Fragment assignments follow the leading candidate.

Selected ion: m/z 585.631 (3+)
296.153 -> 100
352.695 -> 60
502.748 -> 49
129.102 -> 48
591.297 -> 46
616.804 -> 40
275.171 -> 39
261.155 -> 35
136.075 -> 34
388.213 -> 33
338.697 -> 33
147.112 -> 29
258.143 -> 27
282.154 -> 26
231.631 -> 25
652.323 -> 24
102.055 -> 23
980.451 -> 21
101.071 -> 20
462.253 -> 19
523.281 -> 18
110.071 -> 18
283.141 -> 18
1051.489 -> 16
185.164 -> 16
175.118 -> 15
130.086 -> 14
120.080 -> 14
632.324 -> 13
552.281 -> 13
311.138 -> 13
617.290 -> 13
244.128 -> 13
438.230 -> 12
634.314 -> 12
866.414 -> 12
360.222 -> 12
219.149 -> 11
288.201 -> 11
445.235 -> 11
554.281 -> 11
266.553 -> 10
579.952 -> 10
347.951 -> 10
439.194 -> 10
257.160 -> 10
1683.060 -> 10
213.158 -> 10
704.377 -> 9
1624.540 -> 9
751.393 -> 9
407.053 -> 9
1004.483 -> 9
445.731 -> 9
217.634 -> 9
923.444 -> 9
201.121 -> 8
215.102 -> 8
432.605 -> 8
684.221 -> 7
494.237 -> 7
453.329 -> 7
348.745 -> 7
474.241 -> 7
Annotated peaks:
ion	m/z
Imm-E	102.055
Imm-H	110.071
y1-H2O	129.102
y1-NH3	130.086
Imm-Y	136.075
y1	147.112
DV internal	215.102
b4^2	231.631
y2-NH3	244.128
y2	261.155
b5^2	296.153
b6^2	352.695
y3	360.222
b7^2	388.213
b8^2	445.235
b4	462.253
b9-NH3^2	494.237
b9^2	502.748
y4	523.281
b10^2	552.281
precursor-NH3^3	579.952
b5	591.297
b11^2	616.804
y5-H2O	634.314
y5	652.323
b6	704.377
y6	751.393
y7	866.414
y8	980.451
b9	1004.483
y9	1051.489
Peptide: RPAHELANDVEYVNK
Posterior probability: 99%
Elemental formula: C76H119N23O25
Share of listed intensity explained: 64%
Cleavages seen: 11 of 14
Order not shown by the fragments: R1-H4

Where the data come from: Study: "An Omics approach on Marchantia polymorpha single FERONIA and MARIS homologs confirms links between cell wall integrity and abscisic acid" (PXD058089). Species of origin: Marchantia polymorpha. Sample details: run type: fraction series; material: thallus with rhizoids; pooled conditions: Tak-1, Tak-2, Mpfer-1, Mpmri-1; extract: strong cation exchange fractionation; fraction: SCX fraction 8. Digestion: trypsin. Mass spectrometer Q Exactive Plus, fragmentation HCD.